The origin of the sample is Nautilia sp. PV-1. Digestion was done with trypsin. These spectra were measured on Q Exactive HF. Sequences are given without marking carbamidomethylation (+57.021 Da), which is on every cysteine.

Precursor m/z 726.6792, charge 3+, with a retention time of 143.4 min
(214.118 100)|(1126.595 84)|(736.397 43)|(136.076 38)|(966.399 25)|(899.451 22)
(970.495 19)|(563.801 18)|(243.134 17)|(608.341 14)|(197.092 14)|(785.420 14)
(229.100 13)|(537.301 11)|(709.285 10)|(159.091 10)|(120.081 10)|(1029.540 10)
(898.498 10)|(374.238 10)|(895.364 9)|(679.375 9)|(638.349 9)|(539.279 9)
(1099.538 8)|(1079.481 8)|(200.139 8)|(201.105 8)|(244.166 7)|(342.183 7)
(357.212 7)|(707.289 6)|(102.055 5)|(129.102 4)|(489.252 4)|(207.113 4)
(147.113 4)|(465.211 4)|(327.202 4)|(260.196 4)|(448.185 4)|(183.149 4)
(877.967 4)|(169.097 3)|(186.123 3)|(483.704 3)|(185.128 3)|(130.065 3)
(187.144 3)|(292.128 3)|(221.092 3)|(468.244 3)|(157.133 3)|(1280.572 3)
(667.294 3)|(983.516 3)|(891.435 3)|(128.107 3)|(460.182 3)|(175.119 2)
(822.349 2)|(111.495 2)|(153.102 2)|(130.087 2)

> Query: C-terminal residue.
Residue: lysine (K).

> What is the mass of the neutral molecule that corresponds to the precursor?
Mass (neutral) 2177.016 Da, computed as (m/z − 1.00728) × 3.

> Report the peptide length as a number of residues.
Residue count: 19.

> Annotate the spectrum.
147.113 = y_1 +K, 260.196 = y_2 +L, 374.238 = y_3 +N, 537.301 = y_4 +Y, 608.341 = y_5 +A, 679.375 = y_6 +A, 736.397 = y_7 +G, 899.451 = y_8 +Y, 970.495 = y_9 +A, 1099.538 = y_10 +E, 709.285 = b_6, 895.364 = b_7 +W, 966.399 = b_8 +A, 1079.481 = b_9 +L, 129.102 = y_1-H2O, 130.087 = y_1-NH3, 357.212 = y_3-NH3, 292.128 = int. AYG, 102.055 = E immonium, 120.081 = F immonium, 136.076 = Y immonium, 159.091 = W immonium

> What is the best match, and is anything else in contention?
FGEM(ox)EVWALEAYGAAYNLK, 0.99

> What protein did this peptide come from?
DNA-directed RNA polymerase subunit beta (rpoB, B9L7J6, Nautilia profundicola), residues 1300 to 1318.

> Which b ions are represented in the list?
b6, b7, b8 and b9.

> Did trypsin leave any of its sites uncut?
The peptide contains none.